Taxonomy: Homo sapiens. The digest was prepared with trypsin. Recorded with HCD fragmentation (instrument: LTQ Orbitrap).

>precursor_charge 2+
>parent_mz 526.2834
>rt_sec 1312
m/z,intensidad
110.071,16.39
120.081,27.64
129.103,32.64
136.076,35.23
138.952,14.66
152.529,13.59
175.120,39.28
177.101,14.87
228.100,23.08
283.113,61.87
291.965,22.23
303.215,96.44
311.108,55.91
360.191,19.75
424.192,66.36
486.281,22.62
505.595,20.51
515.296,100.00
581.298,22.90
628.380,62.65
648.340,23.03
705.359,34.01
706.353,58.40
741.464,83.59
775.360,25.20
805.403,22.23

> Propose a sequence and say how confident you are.
1) M[Oxidation]YLLPDKR [99%]

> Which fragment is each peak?
y4 = 515.296, y2 = 303.215, y6 = 741.464, b3 = 424.192, y5 = 628.380, a2 = 283.113, b2 = 311.108, y1 = 175.120, immonium Y = 136.076, b3-CH4SO = 360.191

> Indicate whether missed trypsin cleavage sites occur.
1 missed, following K7.

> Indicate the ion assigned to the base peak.
It is y4 at m/z 515.296: the last 4 residues (PDKR), charge 1+.

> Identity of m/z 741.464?
The signal at m/z 741.464 is annotated y6: the last 6 residues (LLPDKR), charge 1+.

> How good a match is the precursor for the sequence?
Taking 526.2839 as the calculated m/z, the error equals -0.9 ppm.